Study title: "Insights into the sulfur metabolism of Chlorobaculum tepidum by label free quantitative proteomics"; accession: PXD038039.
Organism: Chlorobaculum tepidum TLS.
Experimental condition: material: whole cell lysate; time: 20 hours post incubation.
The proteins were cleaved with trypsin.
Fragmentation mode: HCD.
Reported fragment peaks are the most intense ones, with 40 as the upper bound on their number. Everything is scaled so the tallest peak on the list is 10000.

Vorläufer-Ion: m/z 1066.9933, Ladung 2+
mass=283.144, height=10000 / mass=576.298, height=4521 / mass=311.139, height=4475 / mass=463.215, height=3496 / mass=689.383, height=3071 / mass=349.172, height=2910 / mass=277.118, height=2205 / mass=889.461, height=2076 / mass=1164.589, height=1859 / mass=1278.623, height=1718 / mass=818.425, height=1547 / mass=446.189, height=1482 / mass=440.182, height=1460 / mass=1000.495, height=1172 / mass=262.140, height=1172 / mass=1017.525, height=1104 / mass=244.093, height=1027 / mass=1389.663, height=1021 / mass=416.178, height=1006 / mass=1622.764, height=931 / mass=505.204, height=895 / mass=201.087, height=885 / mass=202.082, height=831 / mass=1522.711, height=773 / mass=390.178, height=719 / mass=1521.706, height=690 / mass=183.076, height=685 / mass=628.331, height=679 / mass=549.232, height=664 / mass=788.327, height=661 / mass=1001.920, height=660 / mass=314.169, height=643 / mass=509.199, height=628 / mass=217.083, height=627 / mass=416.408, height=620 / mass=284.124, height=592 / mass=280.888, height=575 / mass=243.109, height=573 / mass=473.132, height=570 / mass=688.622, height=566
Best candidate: YFEATDQNFQAEILNSDK
Confidence: 99%
PTMs: none | Share of listed intensity explained: 90% | Bond coverage: 14 of 17 | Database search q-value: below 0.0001 | Precursor neutral mass: 2131.972 Da | Order not fixed by the main ion series: Y1-F2, D6-Q7, D17-K18
Marked peaks: 183.08 internal EA-H2O | 201.09 internal EA | 202.08 internal NS | 217.08 internal TD | 243.11 internal QN | 244.09 internal DQ | 262.14 y2 | 277.12 internal FE | 283.14 a2 | 311.14 b2 | 314.17 internal AEI | 349.17 y3 | 390.18 internal QNF | 416.18 internal ATDQ | 440.18 b3 | 446.19 y4-NH3 | 463.22 y4 | 505.20 internal DQNF | 576.30 y5 | 689.38 y6 | 818.43 y7 | 889.46 y8 | 1000.50 y9-NH3 | 1017.53 y9 | 1164.59 y10 | 1278.62 y11 | 1389.66 y12-NH3 | 1521.71 y13 | 1522.71 y13 isotope | 1622.76 y14